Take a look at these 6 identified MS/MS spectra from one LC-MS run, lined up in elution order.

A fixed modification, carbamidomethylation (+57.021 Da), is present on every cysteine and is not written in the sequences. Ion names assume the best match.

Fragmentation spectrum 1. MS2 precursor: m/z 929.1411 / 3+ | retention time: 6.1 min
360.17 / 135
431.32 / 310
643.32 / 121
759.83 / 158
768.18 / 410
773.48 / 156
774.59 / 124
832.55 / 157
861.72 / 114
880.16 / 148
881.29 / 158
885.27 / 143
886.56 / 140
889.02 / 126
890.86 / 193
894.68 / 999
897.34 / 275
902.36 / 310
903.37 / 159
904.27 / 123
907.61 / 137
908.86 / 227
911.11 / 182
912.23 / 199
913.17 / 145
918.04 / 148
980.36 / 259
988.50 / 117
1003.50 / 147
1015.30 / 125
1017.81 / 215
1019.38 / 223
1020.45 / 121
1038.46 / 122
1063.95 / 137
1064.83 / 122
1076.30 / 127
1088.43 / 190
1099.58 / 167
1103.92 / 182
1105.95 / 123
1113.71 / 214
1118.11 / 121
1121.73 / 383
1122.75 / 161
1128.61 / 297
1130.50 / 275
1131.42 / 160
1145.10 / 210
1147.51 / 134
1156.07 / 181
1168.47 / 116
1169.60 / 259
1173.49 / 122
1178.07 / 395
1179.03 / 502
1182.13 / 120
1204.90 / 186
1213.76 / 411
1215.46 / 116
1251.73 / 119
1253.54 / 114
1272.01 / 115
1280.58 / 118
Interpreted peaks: 360.17: y(3), 431.32: y(4), 643.32: y(6), 768.18: b(14)++, 861.72: y(16)++, 1088.43: y(10), 1121.73: y(20)-H2O++, 1128.61: b(20)++, 1130.50: y(20)++, 1178.07: b(21)++, 1213.76: b(22)++, 1251.73: y(11) or y(22)++, 1280.58: y(23)++
Best candidate: IIGEIPYDYVTGNVYTNTELVAGQR [90%]
Mass error: +1.6 ppm | Organism: Eubacterium limosum

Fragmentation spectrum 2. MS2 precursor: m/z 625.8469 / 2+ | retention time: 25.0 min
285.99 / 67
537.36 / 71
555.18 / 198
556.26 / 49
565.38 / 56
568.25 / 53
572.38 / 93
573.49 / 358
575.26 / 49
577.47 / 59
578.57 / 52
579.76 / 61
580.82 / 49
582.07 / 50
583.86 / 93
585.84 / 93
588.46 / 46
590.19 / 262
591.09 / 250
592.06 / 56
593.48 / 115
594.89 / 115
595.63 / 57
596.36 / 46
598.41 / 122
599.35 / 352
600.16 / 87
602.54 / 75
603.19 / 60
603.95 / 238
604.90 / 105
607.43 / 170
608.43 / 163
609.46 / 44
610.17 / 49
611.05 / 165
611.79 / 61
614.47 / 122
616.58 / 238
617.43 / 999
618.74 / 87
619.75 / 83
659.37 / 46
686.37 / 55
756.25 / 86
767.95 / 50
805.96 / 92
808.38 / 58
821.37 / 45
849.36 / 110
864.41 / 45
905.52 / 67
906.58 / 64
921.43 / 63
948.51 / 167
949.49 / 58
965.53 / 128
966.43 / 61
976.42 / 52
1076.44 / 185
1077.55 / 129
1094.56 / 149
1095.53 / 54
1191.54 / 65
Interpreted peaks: 565.38: y(4), 599.35: b(5), 600.16: b(5) isotope, 686.37: b(6), 849.36: b(7), 864.41: y(7), 948.51: b(8), 949.49: b(8) isotope, 965.53: y(8), 966.43: y(8) isotope, 1094.56: y(9), 1095.53: y(9) isotope
Best candidate: RETLVSYVQR [99%]
Mass error: +1.1 ppm | Organism: Eubacterium limosum

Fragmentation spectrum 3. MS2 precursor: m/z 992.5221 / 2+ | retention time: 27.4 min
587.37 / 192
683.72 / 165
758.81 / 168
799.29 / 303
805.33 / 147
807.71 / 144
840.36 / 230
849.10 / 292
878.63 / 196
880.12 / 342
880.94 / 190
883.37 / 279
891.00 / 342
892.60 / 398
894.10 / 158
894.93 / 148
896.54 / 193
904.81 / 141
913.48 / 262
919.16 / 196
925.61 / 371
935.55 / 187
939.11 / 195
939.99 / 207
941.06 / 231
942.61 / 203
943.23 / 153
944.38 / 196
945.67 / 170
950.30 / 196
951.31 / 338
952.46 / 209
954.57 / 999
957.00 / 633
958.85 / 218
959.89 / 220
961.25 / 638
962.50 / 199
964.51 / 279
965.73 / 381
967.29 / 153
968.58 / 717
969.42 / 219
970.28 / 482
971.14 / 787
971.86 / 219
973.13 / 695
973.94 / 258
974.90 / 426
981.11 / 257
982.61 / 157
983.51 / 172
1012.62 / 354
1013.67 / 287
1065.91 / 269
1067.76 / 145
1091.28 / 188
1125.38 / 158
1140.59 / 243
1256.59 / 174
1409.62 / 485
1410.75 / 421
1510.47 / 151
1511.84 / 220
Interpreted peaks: 849.10: y(17)++, 892.60: y(18)++, 913.48: b(10)-H2O, 954.57: y(9), 983.51: precursor-H2O++, 1140.59: y(11), 1256.59: b(13), 1409.62: y(14), 1410.75: y(14) isotope
Best candidate: LSSSVTGPDSVILSHANATK [99%]
Mass error: +1.2 ppm

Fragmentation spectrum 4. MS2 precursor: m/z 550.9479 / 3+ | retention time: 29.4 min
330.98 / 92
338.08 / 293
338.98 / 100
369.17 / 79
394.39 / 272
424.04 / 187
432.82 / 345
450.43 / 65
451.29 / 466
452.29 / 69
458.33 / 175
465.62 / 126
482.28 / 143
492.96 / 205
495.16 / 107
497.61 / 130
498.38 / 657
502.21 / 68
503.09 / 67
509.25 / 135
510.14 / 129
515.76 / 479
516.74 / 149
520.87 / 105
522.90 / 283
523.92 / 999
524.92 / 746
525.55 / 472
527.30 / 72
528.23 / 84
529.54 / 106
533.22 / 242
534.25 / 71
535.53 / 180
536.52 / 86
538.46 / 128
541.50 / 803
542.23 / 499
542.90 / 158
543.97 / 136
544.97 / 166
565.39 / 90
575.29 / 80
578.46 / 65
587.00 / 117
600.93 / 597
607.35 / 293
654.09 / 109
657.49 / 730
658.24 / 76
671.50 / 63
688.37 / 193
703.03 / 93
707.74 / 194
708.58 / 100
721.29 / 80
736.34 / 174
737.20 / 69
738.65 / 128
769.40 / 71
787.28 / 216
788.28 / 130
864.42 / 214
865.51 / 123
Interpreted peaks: 338.08: y(2), 394.39: b(7)++, 432.82: y(7)++, 451.29: y(3), 452.29: y(3) isotope, 458.33: b(8)++, 482.28: y(8)++, 522.90: b(9)++, 542.23: b(10)-H2O++, 575.29: b(5), 600.93: b(11)++, 607.35: y(5), 657.49: b(12)++, 688.37: b(6), 736.34: y(6), 737.20: y(6) isotope, 769.40: b(7)-H2O, 787.28: b(7), 788.28: b(7) isotope, 864.42: y(7), 865.51: y(7) isotope
Best candidate: TACQNLVQEGVLYR [99%]
Mass error: +1.4 ppm

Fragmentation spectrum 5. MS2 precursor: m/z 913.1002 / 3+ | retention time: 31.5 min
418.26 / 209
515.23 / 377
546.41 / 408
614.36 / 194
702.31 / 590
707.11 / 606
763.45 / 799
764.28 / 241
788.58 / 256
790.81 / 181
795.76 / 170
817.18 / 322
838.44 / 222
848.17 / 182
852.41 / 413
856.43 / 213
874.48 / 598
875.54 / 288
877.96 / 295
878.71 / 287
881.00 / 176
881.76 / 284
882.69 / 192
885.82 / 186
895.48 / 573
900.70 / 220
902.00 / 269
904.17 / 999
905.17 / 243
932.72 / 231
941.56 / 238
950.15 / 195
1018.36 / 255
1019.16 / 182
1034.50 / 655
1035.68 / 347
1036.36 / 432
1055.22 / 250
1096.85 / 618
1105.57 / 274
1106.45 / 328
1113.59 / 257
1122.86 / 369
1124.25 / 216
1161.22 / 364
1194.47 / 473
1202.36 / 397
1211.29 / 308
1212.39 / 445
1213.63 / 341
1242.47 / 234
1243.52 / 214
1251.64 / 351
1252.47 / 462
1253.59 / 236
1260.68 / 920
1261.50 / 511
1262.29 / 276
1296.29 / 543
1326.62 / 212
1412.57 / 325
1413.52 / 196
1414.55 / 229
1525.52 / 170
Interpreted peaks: 418.26: y(4), 546.41: y(5), 702.31: y(7), 707.11: y(13)++, 763.45: y(14)++, 817.18: b(15)++ or y(8), 838.44: b(8)-H2O, 848.17: y(16)++, 852.41: b(16)++, 856.43: b(8), 874.48: y(9), 875.54: y(9) isotope, 932.72: b(17)++ or y(18)-H2O++, 941.56: y(18)++, 1018.36: b(19)++, 1034.50: y(10), 1035.68: y(10) isotope, 1096.85: b(21)++, 1105.57: y(11), 1113.59: b(11), 1211.29: b(23)++, 1212.39: b(12), 1252.47: y(12), 1253.59: y(12) isotope, 1260.68: b(24)++, 1296.29: b(25)++, 1412.57: y(13), 1413.52: y(13) isotope, 1525.52: y(14)
Best candidate: EIKGELGEADAVLCM[Oxidation]ACGDGVQTVAK [99%]
Mass error: +0.7 ppm | Organism: Eubacterium limosum

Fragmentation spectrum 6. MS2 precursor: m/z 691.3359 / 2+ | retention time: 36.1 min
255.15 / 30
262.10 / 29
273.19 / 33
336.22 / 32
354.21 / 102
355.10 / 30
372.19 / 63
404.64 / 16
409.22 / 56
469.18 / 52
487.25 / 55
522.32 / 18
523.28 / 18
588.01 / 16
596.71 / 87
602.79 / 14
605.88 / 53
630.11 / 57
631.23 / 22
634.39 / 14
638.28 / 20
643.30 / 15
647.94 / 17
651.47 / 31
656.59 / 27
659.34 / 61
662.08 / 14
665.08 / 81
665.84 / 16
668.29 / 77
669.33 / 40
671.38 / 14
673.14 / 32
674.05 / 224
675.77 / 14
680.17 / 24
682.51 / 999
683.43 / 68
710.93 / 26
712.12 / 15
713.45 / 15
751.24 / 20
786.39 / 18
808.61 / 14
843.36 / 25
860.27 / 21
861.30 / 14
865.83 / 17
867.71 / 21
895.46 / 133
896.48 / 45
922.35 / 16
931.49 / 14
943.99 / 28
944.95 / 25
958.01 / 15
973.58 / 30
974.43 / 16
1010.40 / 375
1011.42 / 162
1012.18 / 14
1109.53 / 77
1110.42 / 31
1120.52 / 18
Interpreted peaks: 255.15: b(3)-H2O, 262.10: y(2), 273.19: b(3), 354.21: b(4)-H2O, 372.19: b(4), 409.22: y(3), 469.18: b(5)-H2O, 487.25: b(5), 522.32: y(4), 596.71: y(10)-H2O++, 605.88: y(10)++, 651.47: y(5), 682.51: precursor-H2O++, 843.36: b(8)-NH3, 860.27: b(8), 861.30: b(8) isotope, 895.46: y(7), 896.48: y(7) isotope, 973.58: b(9), 974.43: b(9) isotope, 1010.40: y(8), 1011.42: y(8) isotope, 1109.53: y(9), 1110.42: y(9) isotope, 1120.52: b(10)
Best candidate: GNTVDPFELFDK [99%]
Mass error: +0.8 ppm | Organism: Eubacterium limosum

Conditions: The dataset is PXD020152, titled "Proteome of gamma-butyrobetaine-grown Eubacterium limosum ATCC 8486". Species of origin: Eubacterium limosum. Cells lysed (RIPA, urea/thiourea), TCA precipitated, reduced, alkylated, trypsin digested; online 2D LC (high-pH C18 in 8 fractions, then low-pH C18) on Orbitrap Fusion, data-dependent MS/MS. Experimental condition: strain: ATCC 8486; genome: CP019962.1; material: cells; treatment: gamma-butyrobetaine as growth substrate; dose: 50 mM; medium: defined anaerobic low salt medium. Enzymatic digestion was performed using trypsin. Data acquired on Orbitrap Fusion. Fragment m/z values are accurate only to about 0.5.